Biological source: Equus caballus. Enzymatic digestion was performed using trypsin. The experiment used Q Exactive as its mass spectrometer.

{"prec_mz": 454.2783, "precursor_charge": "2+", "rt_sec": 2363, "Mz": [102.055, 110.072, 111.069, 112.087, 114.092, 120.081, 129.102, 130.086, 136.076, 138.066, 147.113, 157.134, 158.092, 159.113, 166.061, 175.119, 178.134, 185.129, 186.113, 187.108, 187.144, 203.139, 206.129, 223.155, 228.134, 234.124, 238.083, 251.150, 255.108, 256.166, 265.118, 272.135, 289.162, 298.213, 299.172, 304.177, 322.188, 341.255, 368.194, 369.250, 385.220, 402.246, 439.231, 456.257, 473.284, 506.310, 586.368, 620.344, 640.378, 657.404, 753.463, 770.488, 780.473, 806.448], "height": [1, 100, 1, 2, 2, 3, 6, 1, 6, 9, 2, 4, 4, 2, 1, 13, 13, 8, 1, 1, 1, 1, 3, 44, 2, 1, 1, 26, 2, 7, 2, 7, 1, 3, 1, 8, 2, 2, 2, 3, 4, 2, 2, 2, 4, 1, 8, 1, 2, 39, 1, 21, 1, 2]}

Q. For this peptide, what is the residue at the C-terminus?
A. R, arginine.

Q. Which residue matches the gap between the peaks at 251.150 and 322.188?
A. That is a gap of 71.038, so it matches alanine (A) (residue mass 71.037).

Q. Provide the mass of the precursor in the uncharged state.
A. 906.542 Da, which is the difference m/z − 1.00728 multiplied by 2.

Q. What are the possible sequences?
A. HLAQGLIR
Assignment confidence: confident, 99%

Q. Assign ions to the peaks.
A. 110.072 (immonium H); 112.087 (immonium R-NH3); 157.134 (internal LA-CO); 158.092 (y1-NH3); 175.119 (y1); 185.129 (internal LA); 223.155 (a2); 251.150 (b2); 299.172 (internal QGL); 304.177 (b3-H2O); 322.188 (b3); 586.368 (y5); 640.378 (y6-NH3); 657.404 (y6); 753.463 (y7-NH3); 770.488 (y7)

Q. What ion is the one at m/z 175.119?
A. The peak at m/z 175.119 is the ion y1, which here means the last residue (R), charge 1+.

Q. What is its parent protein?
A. DM domain-containing protein (A0A3Q2H1G8), residues 104 to 111 (not unique: other genes encoding it, 2).

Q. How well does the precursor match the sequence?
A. m/z (calc) = 454.2772; error = +2.3 ppm.

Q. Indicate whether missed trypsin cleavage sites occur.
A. Missed cleavages: none.